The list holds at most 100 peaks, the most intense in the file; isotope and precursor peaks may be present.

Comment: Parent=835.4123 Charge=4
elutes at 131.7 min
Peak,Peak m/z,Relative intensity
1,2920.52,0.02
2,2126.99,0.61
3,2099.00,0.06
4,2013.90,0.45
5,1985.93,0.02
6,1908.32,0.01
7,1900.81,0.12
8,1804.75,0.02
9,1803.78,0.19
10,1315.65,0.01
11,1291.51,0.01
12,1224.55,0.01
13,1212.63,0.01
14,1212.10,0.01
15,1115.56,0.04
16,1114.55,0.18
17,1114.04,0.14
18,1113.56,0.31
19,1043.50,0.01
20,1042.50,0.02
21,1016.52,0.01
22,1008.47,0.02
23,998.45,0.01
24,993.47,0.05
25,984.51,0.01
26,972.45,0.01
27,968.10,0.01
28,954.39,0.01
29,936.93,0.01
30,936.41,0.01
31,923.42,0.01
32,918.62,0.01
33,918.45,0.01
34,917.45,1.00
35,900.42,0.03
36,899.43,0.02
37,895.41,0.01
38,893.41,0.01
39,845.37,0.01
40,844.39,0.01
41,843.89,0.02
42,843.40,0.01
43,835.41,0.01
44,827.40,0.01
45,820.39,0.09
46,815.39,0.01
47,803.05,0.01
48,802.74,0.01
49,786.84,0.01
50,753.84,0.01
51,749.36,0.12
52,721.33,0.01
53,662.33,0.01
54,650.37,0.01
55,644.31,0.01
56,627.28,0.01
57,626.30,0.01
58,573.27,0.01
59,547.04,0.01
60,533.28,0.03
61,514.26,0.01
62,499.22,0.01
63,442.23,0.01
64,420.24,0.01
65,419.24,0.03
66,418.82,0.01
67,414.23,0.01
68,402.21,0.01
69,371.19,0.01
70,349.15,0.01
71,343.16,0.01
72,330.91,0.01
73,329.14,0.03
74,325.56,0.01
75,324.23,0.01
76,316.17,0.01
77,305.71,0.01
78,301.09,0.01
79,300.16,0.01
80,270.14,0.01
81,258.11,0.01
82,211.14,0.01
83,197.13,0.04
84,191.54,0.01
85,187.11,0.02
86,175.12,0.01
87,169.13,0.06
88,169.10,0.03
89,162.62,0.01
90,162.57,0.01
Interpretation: AAADLMAYC(+57.02)DAHIREDPLIVPVPASENPFR
ID confidence: 99%
PTMs: carbamidomethylation on C9; Matched intensity: 80%; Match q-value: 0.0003; Measured neutral mass: 3337.620 Da
Ions assigned:
- y1, 175.12
- y3, 419.24
- y4, 533.28
- y5, 662.33
- y6, 749.36
- y7, 820.39
- y8, 917.45
- y9, 1016.52
- y10, 1113.56
- y11, 1212.63
- y27^3, 1042.50
- b4, 329.14
- b5, 442.23
- b6, 573.27
- b7, 644.31
- b16, 1803.78
- b17, 1900.81
- b18, 2013.90
- b19, 2126.99
- y3-NH3, 402.21
- y8-H2O, 899.43
- y8-NH3, 900.42
- b18-H2O^2, 998.45
- a5, 414.23
- a18, 1985.93
- a19, 2099.00
- prec^4, 835.41
- int(PA), 169.10
- int(VP-CO), 169.13
- int(VP), 197.13
- int(PL), 211.14
- int(AAD), 258.11
- int(ADL), 300.16
- int(LMA), 316.17
- int(PLI), 324.23
- int(AADL), 371.19
- int(PASEN), 499.22
- int(IRED), 514.26
- y8 M+1, 918.45

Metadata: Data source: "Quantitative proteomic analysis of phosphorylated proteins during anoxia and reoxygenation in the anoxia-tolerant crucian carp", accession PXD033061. The biological material was derived from Carassius carassius. Sample conditions: material: brain; extract: phosphopeptides (TiO2 enrichment). Digestion protease: trypsin. Instrument used: Q Exactive.